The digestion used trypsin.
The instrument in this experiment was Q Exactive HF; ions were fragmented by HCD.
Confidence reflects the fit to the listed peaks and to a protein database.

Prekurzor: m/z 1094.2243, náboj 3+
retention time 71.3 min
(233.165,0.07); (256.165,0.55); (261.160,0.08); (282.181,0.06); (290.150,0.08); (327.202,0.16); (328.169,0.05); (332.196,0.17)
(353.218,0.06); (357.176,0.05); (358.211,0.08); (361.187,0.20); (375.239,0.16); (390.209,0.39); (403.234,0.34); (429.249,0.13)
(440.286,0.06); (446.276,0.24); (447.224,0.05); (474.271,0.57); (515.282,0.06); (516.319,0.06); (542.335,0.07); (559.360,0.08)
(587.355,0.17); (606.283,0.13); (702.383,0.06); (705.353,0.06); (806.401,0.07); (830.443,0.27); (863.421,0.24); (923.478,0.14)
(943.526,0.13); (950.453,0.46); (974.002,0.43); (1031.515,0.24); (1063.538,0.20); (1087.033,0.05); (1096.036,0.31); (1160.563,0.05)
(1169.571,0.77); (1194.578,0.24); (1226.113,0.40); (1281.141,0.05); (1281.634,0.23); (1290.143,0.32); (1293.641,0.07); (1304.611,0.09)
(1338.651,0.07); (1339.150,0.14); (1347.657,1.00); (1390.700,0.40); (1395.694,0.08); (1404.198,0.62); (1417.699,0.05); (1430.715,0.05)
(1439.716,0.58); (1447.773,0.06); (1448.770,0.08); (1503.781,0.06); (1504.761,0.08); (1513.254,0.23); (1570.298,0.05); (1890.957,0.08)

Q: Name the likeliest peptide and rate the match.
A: AALFAIDQLFEDTGERLPVMISGTVTDASGR
Chance of being right: 0.99

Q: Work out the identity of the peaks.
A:
* 233.165 = LF-CO internal
* 256.165 = b3+
* 261.160 = LF internal
* 328.169 = PVM internal
* 332.196 = ALF internal
* 357.176 = IDQ internal
* 375.239 = a4+
* 390.209 = y4+
* 403.234 = b4+
* 446.276 = a5+
* 447.224 = FAID internal
* 474.271 = b5+
* 559.360 = a6+
* 587.355 = b6+
* 606.283 = y6+
* 702.383 = b7+
* 705.353 = y7+
* 806.401 = y8+
* 830.443 = b8+
* 863.421 = y9+
* 923.478 = y18++
* 943.526 = b9+
* 950.453 = y10+
* 974.002 = y19++
* 1031.515 = y20++
* 1063.538 = y11+
* 1087.033 = y21-H2O++
* 1096.036 = y21++
* 1160.563 = y22-H2O++
* 1169.571 = y22++
* 1194.578 = y12+
* 1226.113 = y23++
* 1281.141 = y24-H2O++
* 1281.634 = y24-NH3++
* 1290.143 = y24++
* 1293.641 = y13+
* 1338.651 = y25-H2O++
* 1339.150 = y25-NH3++
* 1347.657 = y25++
* 1390.700 = y14+
* 1395.694 = y26-NH3++
* 1404.198 = y26++
* 1417.699 = b13-H2O+
* 1430.715 = y27-H2O++
* 1439.716 = y27++
* 1503.781 = y15+
* 1513.254 = y28++
* 1890.957 = b17+